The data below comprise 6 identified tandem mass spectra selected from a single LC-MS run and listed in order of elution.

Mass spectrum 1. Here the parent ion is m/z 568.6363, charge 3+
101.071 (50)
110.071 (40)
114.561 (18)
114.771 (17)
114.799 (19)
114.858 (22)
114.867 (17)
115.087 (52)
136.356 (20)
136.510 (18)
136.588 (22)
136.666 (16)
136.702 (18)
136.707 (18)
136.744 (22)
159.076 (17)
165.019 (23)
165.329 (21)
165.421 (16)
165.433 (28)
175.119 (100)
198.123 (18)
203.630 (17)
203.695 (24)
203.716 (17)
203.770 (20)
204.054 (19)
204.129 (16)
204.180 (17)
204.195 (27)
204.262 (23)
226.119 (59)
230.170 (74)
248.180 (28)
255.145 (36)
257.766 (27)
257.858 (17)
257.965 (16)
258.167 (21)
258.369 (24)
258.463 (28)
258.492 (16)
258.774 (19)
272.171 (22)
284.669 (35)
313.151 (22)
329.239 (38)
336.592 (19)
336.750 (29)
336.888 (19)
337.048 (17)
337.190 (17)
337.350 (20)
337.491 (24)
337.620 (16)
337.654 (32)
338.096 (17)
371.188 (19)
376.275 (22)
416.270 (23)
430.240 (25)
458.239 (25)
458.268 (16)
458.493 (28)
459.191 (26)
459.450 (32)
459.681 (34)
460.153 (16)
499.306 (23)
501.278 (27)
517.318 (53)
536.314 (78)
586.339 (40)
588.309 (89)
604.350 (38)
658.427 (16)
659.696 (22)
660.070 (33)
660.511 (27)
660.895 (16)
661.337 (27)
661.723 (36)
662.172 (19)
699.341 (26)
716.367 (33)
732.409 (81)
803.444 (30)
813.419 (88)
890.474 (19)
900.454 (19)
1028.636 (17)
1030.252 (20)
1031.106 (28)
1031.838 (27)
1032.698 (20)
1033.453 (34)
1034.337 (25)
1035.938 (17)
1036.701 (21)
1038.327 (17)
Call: [+229.1629]-VSTSQASPQSAASPR isolated at M+1
Conf.: 0.99
Modified residues: a TMT 6/10/11-plex tag on the N-terminus
Share of listed intensity explained: 35%
Bond coverage: 13 of 14
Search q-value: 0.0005
Measured neutral mass: 1702.887 Da (M+1 peak)
Peak labels:
101.071  imm. Q
136.588  y_2^2
175.119  y_1
230.170  whole tag
255.145  y_2-17
272.171  y_2
313.151  SPQ internal
329.239  b_1
416.270  b_2
430.240  y_4
499.306  b_3-18
501.278  y_5
517.318  b_3
586.339  b_4-18
588.309  y_6
604.350  b_4
699.341  y_7-17
716.367  y_7
732.409  b_5
803.444  b_6
813.419  y_8
890.474  b_7
900.454  y_9

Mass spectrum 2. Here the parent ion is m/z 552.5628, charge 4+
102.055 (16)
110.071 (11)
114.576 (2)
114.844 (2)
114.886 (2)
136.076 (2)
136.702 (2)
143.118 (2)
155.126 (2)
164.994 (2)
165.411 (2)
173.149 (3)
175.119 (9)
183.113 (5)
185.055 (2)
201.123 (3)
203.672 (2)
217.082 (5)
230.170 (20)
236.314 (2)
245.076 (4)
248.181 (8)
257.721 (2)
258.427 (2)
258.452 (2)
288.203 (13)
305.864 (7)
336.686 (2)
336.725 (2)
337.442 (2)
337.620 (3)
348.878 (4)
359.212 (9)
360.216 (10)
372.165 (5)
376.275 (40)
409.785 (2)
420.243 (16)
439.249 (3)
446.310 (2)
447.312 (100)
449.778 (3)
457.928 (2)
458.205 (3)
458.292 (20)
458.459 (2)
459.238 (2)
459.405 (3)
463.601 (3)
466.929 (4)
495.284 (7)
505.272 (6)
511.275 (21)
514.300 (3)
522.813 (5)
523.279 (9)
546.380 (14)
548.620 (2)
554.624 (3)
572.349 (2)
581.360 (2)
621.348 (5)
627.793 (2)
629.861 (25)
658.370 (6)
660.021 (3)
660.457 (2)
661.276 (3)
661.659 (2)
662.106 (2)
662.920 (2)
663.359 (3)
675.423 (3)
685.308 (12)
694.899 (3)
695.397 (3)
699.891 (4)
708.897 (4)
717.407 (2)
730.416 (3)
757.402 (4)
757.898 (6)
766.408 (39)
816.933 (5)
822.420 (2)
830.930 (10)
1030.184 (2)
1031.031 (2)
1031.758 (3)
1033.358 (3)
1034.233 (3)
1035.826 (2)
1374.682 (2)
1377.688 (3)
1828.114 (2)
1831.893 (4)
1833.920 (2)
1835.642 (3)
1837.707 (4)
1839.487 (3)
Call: [+229.1629]-RK[+229.1629]GDEVDGTDEVAK[+229.1629] isolated at M+1
Conf.: 0.99
Modified residues: a TMT 6/10/11-plex tag on the N-terminus, a TMT 6/10/11-plex tag on K2 and a TMT 6/10/11-plex tag on K14
Share of listed intensity explained: 61%
Bond coverage: 10 of 13
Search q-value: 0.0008
Measured neutral mass: 2206.222 Da (M+1 peak)
Peak labels:
102.055  imm. E
217.082  TD internal
230.170  whole tag
245.076  DE internal
305.864  b_4^3
348.878  b_5^3
376.275  y_1
420.243  b_7^3
439.249  b_8^3
447.312  y_2
449.778  b_4-17^2
458.292  b_4^2
511.275  b_10^3
514.300  b_5-17^2
522.813  b_5^2
546.380  y_3
572.349  b_6^2
621.348  b_7-17^2
629.861  b_7^2
658.370  b_8^2
675.423  y_4
699.891  b_9-18^2
708.897  b_9^2
757.402  b_10-18^2
757.898  b_10-17^2
766.408  b_10^2
822.420  b_11-17^2
830.930  b_11^2

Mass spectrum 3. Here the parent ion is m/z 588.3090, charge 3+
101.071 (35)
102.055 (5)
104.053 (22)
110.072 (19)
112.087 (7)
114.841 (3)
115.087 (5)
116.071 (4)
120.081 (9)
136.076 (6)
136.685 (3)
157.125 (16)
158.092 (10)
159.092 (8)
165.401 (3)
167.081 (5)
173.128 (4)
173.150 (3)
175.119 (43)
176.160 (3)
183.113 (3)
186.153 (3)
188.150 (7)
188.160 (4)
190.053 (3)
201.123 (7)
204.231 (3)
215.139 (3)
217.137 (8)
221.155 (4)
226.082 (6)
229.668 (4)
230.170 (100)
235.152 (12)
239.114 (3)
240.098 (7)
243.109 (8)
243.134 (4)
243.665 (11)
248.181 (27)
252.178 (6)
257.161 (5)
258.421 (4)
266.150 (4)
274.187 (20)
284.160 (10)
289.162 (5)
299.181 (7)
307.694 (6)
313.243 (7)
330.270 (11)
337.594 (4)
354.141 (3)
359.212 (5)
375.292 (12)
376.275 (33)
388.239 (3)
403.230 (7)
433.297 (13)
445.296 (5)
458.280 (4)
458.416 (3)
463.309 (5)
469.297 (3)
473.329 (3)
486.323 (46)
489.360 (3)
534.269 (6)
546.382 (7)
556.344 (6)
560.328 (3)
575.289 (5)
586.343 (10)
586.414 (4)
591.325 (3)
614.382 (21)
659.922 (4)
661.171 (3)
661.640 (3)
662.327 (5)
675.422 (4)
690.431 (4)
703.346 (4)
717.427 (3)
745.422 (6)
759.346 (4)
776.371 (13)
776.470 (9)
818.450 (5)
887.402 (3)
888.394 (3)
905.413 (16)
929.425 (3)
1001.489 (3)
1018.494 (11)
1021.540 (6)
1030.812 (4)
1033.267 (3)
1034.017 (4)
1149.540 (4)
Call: K[+229.1629]QQMLENQMEVR
Conf.: 0.95
Close rivals: [+229.1629]-KQQMLENQMEVR 0.05
The doubt is over which residue is modified.
Modified residues: a TMT 6/10/11-plex tag on K1
Share of listed intensity explained: 51%
Bond coverage: 10 of 11
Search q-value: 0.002
Measured neutral mass: 1761.905 Da
Peak labels, taking the likeliest candidate:
101.071  imm. Q
102.055  imm. E
104.053  imm. M
112.087  imm. R-17
158.092  y_1-17
175.119  y_1
230.170  whole tag
235.152  b_2-17^2
243.665  b_2^2
257.161  y_2-17
274.187  y_2
299.181  b_3-17^2
307.694  b_3^2
330.270  a_1
403.230  y_3
469.297  b_2-17
486.323  b_2
534.269  y_4
614.382  b_3
662.327  y_5
717.427  a_4
745.422  b_4
759.346  y_6-17
776.371  y_6
887.402  y_7-18
888.394  y_7-17
905.413  y_7
1018.494  y_8
1149.540  y_9

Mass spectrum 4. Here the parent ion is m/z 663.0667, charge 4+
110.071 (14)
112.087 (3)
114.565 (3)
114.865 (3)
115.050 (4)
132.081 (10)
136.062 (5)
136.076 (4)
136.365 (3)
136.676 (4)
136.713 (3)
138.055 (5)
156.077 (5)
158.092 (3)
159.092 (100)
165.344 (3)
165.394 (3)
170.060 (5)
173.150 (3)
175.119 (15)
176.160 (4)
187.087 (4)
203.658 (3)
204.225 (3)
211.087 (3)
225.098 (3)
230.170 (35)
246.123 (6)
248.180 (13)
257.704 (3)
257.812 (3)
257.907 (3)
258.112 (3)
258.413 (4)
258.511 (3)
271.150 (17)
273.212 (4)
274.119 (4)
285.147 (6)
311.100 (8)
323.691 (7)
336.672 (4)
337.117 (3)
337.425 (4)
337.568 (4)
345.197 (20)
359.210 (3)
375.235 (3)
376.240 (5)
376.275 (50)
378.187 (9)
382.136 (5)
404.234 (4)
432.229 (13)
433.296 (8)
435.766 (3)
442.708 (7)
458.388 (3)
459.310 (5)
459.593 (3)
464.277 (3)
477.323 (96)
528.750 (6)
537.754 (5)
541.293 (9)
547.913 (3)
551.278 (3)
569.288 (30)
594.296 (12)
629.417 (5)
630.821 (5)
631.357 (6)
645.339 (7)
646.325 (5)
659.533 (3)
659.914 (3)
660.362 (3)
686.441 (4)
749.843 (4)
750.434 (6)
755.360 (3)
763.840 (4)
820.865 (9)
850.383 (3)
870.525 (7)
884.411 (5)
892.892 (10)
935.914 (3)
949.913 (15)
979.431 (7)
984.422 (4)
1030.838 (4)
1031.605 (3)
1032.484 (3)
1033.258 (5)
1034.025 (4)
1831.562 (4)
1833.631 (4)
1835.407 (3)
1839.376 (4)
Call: [+229.1629]-DSHWEENRNENSGNSWTK[+229.1629] isolated at M+1
Conf.: 0.99
Modified residues: a TMT 6/10/11-plex tag on the N-terminus and a TMT 6/10/11-plex tag on K18
Share of listed intensity explained: 61%
Bond coverage: 11 of 17
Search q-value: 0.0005
Measured neutral mass: 2648.238 Da (M+1 peak)
Peak labels:
110.071  imm. H
112.087  imm. R-17
159.092  imm. W
225.098  SH internal
230.170  whole tag
246.123  SW-28 internal
271.150  NR internal
274.119  SW internal
285.147  b_3^2
323.691  y_3-17^2
345.197  b_1
376.275  y_1
378.187  b_4^2
404.234  a_2
432.229  b_2
442.708  b_5^2
459.310  y_2-18
477.323  y_2
541.293  a_3
551.278  b_3-18
569.288  b_3
750.434  y_4
755.360  b_4
763.840  b_10^2
820.865  b_11^2
884.411  b_5
892.892  b_13^2
949.913  b_14^2
984.422  b_15-18^2

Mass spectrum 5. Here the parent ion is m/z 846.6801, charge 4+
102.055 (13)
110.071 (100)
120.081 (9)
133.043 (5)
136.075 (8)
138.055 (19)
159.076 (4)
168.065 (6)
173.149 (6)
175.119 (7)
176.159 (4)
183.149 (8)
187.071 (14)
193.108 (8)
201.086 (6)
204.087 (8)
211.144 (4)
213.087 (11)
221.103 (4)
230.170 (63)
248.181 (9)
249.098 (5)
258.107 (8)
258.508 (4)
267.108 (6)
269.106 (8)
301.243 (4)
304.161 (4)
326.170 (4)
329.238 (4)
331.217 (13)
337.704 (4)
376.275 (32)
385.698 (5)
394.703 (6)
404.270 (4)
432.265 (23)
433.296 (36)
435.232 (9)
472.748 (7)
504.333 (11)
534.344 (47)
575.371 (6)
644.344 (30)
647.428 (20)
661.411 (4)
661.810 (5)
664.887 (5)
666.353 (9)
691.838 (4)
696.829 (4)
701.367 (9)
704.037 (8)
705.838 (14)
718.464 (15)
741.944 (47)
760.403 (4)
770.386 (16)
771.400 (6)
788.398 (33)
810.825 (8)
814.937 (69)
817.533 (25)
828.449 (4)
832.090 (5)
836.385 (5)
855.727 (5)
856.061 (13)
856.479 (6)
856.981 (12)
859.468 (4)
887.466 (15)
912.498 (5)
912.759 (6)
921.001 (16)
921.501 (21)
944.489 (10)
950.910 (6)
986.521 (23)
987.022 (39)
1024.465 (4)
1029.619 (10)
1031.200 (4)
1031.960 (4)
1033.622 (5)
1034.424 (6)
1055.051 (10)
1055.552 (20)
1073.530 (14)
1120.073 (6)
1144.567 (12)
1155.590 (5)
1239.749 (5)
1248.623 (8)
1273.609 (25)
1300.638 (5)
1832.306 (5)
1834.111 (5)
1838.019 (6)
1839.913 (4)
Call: [+229.1629]-TTPDGSVGEAEHMENDSRPLPDVALTGK[+229.1629] isolated at M+2
Conf.: 0.95
Modified residues: a TMT 6/10/11-plex tag on the N-terminus and a TMT 6/10/11-plex tag on K28
Share of listed intensity explained: 69%
Bond coverage: 22 of 27
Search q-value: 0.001
Measured neutral mass: 3382.691 Da (M+2 peak)
Peak labels:
102.055  imm. E
110.071  imm. H
159.076  TG internal
183.149  PL-28 internal
187.071  GE internal
201.086  EA internal
211.144  PL internal
213.087  PD internal
230.170  whole tag
249.098  EH-18 internal
258.107  GEA internal
267.108  EH internal
269.106  HM internal
326.170  LPD internal
331.217  b_1
376.275  y_1
404.270  a_2
432.265  b_2
433.296  y_2
534.344  y_3
644.344  b_4
647.428  y_4
696.829  b_12-18^2
701.367  b_5
705.838  b_12^2
718.464  y_5
741.944  y_12^2
760.403  a_6
788.398  b_6
817.533  y_6
855.727  b_22^3
856.061  b_22^3 iso1
856.479  y_14^2
856.981  y_14^2 iso1
859.468  a_7
887.466  b_7
921.001  y_15^2
921.501  y_15^2 iso1
944.489  b_8
986.521  y_16^2
987.022  y_16^2 iso1
1029.619  y_8
1055.051  y_17^2
1055.552  y_17^2 iso1
1073.530  b_9
1144.567  b_10
1239.749  y_10
1273.609  b_11

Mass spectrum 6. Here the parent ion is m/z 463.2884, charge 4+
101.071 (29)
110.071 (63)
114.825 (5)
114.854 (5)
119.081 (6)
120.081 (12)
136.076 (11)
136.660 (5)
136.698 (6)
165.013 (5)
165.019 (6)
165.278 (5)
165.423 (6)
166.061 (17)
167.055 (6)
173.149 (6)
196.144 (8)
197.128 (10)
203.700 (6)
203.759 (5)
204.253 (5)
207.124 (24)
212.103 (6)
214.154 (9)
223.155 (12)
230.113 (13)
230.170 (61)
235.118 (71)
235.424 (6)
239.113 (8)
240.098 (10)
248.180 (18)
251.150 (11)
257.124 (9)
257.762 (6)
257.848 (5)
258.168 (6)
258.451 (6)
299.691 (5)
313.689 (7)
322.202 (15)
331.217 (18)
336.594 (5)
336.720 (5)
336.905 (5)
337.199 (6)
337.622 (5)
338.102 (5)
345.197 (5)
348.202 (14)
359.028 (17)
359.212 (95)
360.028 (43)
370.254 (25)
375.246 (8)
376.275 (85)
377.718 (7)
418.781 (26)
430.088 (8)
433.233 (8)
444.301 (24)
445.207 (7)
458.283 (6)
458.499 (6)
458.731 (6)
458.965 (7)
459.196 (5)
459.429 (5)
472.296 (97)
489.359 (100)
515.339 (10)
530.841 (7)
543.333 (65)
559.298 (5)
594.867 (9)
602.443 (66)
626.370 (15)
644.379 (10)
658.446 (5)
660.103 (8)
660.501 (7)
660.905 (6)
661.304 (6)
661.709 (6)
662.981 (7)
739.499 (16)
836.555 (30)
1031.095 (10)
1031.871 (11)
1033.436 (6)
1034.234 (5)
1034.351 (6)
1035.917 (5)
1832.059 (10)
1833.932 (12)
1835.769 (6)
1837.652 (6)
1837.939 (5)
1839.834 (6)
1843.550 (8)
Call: [+229.1629]-ELATQQLPHLLK[+229.1629] isolated at M+1
Conf.: 0.99
Modified residues: a TMT 6/10/11-plex tag on the N-terminus and a TMT 6/10/11-plex tag on K12
Share of listed intensity explained: 65%
Bond coverage: 9 of 11
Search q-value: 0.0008
Measured neutral mass: 1849.124 Da (M+1 peak)
Peak labels:
101.071  imm. Q
110.071  imm. H
207.124  PH-28 internal
212.103  TQ-18 internal
223.155  HL-28 internal
230.113  TQ internal
230.170  whole tag
235.118  PH internal
251.150  HL internal
257.124  QQ internal
331.217  a_1
348.202  LPH internal
359.212  b_1
370.254  y_4^2
376.275  y_1
418.781  y_5^2
444.301  a_2
472.296  b_2
489.359  y_2
515.339  a_3
530.841  y_7-17^2
543.333  b_3
594.867  y_8-17^2
602.443  y_3
626.370  b_4-18
644.379  b_4
739.499  y_4
836.555  y_5

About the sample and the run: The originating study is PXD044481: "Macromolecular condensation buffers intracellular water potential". The sample derives from Mus musculus. Experimental condition: material: primary lung fibroblasts; tmt channels: control, hypoosmotic, hyperosmotic, low temperature, high temperature (duplicates) mixed in one run. Enzymatic digestion was performed using trypsin. The instrument in this experiment was Q Exactive; ions were fragmented by HCD.